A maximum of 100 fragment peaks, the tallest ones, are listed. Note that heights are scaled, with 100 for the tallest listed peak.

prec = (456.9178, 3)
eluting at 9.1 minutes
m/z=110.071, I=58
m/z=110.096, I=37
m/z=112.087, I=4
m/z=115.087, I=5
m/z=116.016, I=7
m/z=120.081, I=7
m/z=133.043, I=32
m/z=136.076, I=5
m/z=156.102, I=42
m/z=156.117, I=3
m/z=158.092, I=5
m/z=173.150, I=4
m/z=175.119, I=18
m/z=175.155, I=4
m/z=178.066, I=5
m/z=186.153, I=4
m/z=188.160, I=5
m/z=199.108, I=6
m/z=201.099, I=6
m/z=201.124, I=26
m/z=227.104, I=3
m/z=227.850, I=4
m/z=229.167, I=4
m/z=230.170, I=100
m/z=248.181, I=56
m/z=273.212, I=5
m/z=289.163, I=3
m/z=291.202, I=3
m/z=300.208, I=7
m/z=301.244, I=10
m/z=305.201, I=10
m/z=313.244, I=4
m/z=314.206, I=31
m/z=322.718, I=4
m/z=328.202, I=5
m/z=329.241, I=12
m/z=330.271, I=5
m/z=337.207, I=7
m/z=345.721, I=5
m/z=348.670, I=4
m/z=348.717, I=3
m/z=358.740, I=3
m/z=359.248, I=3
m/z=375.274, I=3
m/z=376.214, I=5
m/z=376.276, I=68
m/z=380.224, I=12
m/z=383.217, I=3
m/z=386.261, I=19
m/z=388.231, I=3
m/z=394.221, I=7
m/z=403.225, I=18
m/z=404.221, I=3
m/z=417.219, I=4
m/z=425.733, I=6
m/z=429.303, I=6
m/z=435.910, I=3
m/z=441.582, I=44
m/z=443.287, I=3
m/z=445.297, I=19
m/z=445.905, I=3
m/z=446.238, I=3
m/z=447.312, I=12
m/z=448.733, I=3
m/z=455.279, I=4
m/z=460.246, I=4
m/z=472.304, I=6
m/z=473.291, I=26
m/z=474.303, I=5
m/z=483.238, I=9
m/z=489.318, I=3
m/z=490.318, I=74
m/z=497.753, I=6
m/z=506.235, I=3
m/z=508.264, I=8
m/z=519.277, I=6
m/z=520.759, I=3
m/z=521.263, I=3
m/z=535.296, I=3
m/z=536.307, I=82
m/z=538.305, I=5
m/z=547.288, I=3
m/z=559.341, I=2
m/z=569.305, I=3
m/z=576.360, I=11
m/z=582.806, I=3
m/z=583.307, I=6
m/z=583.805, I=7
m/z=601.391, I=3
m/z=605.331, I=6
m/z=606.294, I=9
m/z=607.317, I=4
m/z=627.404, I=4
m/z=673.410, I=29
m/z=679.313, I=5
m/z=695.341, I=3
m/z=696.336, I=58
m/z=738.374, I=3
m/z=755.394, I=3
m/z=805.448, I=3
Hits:
- [+229.1629]-VGSK[+72.0211]C[+57.0215]C[+57.0215]K[+229.1629] - favoured
Observed mass: 1367.732 Da
Annotation:
376.276,y1
536.307,y2
696.336,y3
348.670,y3++
448.733,y4++
520.759,y6++
329.241,b1
386.261,b2
473.291,b3
673.410,b4
337.207,b4++
417.219,b5++
359.248,y1-NH3
519.277,y2-NH3
679.313,y3-NH3
483.238,y5-H2O++
455.279,b3-H2O
328.202,b4-H2O++
301.244,a1
445.297,a3
133.043,imm. C(cam)
230.170,intact tag
521.263,y6++ 13C

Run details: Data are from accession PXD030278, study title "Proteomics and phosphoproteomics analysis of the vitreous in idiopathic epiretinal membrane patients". Species: Homo sapiens. The enzyme used for digestion was trypsin. Mass spectrometer Orbitrap Exploris 480, fragmentation HCD.